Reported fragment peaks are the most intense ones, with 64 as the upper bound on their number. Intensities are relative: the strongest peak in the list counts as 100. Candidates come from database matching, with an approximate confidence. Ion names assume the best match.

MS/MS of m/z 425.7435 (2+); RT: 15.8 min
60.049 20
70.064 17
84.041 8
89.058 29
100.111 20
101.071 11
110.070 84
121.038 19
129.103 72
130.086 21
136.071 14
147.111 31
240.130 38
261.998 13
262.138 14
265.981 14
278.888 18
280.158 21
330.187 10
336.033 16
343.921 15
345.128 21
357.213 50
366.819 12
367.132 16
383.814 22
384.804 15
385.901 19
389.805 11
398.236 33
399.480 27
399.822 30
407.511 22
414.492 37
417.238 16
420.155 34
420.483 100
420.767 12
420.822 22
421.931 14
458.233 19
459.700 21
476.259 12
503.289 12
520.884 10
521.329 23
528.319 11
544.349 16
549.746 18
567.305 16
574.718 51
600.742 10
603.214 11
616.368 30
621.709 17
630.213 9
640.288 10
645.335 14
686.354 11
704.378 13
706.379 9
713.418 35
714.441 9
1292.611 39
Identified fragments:
70.064  immonium P
101.071  immonium Q
110.070  immonium H
129.103  y1-H2O
130.086  y1-NH3
147.111  y1
262.138  y2
330.187  b3-H2O
357.213  y6++
476.259  b4
503.289  y4
616.368  y5
686.354  b6-H2O
704.378  b6
713.418  y6
Putative peptide: HPIQIDK
Confidence in the match: very high, 99%
Mods: none
Chemical formula: C38H63N11O11
Share of listed intensity explained: 29%
From protein: Copper-containing nitrite reductase (sufI, I3R1X4)
Location: 326-332
Species: Haloferax mediterranei

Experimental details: Sampled organism(s): Haloferax mediterranei ATCC 33500. Experimental condition: strain: R-4 (ATCC 33500); material: membrane fraction (detergent micelles); genotype: wild type; treatment: anaerobic with 50 mM nitrate (denitrifying); time: 6 days anaerobic incubation; medium: 20% salt water with 0.5% yeast extract; extract: Triton X-100 solubilised membrane proteins; method: reversed-phase peptide LC, positive ESI QTOF, Auto MS/MS. The protease here was trypsin. Fragmentation by CID.